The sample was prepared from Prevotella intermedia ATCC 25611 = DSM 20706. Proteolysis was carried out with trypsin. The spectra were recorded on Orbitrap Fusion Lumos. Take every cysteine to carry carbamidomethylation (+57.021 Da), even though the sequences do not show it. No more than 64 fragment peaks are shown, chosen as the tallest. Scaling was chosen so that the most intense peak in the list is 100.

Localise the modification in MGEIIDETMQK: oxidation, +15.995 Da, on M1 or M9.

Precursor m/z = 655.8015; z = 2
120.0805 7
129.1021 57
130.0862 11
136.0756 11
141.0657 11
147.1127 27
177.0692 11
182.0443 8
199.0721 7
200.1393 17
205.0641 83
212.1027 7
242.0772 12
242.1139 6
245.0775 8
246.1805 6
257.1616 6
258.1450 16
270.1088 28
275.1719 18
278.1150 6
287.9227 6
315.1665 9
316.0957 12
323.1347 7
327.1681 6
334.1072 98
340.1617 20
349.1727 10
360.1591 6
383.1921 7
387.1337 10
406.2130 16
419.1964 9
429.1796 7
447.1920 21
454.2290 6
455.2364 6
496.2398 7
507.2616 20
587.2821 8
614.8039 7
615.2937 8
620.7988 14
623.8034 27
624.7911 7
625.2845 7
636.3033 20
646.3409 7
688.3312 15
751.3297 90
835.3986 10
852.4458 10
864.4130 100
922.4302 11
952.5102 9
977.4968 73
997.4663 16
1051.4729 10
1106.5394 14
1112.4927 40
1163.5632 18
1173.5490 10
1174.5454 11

Answer: M1 (M[+15.9949]GEIIDETMQK). b3 at 334.1072, y6 at 751.3297 and y7 at 864.4130 can be matched with the modification on M1, but not with it on M9.

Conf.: 0.99
Identified fragments: {"y1-18": 129.1021, "y1-17": 130.0862, "b2-64": 141.0657, "y1": 147.1127, "a2": 177.0692, "b2": 205.0641, "int(DE)": 245.0775, "y2-18": 257.1616, "y2-17": 258.1450, "b3-64": 270.1088, "y2": 275.1719, "b3-18": 316.0957, "b3": 334.1072, "b4-64": 383.1921, "y3": 406.2130, "a4": 419.1964, "b4-18": 429.1796, "b4": 447.1920, "y4": 507.2616, "precursor-64^2+": 623.8034, "y5": 636.3033, "y6": 751.3297, "y7": 864.4130, "y8": 977.4968, "y9": 1106.5394, "y10": 1163.5632}
Probably mixed in: AKDMLQEFSDK (2+, m/z 656.32): b2 200.1393, b3 315.1665, y3 349.1727, y4 496.2398, y5 625.2845, y8 997.4663, y9 1112.4927